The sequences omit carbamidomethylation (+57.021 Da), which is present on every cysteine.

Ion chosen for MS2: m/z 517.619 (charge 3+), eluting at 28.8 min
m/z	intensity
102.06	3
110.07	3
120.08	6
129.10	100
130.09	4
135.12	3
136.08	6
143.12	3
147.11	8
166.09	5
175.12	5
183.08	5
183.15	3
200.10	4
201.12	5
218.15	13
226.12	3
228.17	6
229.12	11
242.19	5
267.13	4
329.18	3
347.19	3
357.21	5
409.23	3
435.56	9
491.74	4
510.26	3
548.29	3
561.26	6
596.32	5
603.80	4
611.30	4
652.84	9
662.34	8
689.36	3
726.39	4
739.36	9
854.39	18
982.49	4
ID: VKVELKN[Deamidated]GATYEAK, confident, 99%
Monoisotopic mass: 1549.8352 Da | Explained intensity: 69% | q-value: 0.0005 | Protein's organism: Mus musculus | Measured neutral mass: 1549.835 Da | Residues whose order the peaks leave open: V3-E4, G8-A9
Interpreted peaks:
102.06	3	immonium E
110.07	3	unknown
120.08	6	unknown
129.10	100	y1-H2O
130.09	4	y1-NH3
135.12	3	unknown
136.08	6	immonium Y
143.12	3	unknown
147.11	8	y1
166.09	5	unknown
175.12	5	unknown
183.08	5	unknown
183.15	3	unknown
200.10	4	unknown
201.12	5	y2-NH3
218.15	13	y2
226.12	3	unknown
228.17	6	b2
229.12	11	unknown
242.19	5	unknown
267.13	4	unknown
329.18	3	y3-H2O
347.19	3	y3
357.21	5	internal-KVE
409.23	3	unknown
435.56	9	unknown
491.74	4	y9^2+
510.26	3	y4
548.29	3	y10^2+
561.26	6	unknown
596.32	5	unknown
603.80	4	y11-H2O^2+
611.30	4	y5
652.84	9	unknown
662.34	8	y12^2+
689.36	3	unknown
726.39	4	y13^2+
739.36	9	y7
854.39	18	y8
982.49	4	y9

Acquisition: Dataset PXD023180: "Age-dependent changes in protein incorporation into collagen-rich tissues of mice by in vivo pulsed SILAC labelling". Sample: Mus musculus. The digest was prepared with trypsin. How were the ions fragmented? By HCD.